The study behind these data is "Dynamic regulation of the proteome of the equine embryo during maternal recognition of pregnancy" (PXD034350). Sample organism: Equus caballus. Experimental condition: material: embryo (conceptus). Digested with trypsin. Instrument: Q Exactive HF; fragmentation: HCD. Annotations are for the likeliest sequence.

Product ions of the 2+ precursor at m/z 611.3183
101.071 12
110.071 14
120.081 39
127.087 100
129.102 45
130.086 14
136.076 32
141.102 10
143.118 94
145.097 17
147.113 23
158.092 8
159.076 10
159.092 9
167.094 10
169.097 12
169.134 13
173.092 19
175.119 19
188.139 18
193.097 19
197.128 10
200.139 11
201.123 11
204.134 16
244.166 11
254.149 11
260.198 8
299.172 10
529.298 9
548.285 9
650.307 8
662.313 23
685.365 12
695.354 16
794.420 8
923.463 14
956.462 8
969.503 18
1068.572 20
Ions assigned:
  143.118 a1
  129.102 y1-H2O
  120.081 immonium F
  147.113 y1
  695.354 y6
  923.463 y8
  130.086 y1-NH3
  101.071 immonium Q
  299.172 b2
  548.285 y5
  794.420 y7
  260.198 y2
Proposed peptide: (+57.02)-LQEVFGC(+57.02)AIK (prob. 0.75)